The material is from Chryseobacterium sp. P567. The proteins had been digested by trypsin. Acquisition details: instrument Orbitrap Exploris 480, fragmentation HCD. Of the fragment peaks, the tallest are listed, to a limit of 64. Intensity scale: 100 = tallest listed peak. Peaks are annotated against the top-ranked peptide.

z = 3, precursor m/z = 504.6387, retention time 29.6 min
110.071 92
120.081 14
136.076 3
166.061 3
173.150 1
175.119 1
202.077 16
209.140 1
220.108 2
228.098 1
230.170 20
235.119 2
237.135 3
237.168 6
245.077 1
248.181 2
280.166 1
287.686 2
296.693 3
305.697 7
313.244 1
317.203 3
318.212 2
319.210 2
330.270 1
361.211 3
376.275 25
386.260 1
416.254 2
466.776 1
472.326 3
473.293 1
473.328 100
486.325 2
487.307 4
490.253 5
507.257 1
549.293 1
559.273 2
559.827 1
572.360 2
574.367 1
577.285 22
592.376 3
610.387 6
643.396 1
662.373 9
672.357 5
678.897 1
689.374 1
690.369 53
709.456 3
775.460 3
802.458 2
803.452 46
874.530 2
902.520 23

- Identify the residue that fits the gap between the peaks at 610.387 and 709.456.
  Here the gap is 99.069, a match for valine (V) with its residue mass of 99.068.

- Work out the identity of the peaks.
  473.328: y2, 110.071: immonium H, 690.369: b4, 803.452: b5, 376.275: y1, 902.520: b6, 577.285: b3, 230.170: intact tag, 662.373: a4, 305.697: y3²⁺, 237.168: y2²⁺, 610.387: y3, 490.253: b2, 672.357: b4-H2O, 775.460: a5, 237.135: int. VH, 709.456: y4, 361.211: b1, 592.376: y3-H2O, 559.273: b3-H2O, 235.119: int. HP, 874.530: a6, 209.140: int. VH-CO, 549.293: a3

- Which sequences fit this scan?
  (+229.16)-MESIIVHPK(+229.16) (confident)

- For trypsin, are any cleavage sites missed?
  The peptide contains none.

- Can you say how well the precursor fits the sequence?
  Against the calculated m/z of 504.6388, the error is -0.3 ppm.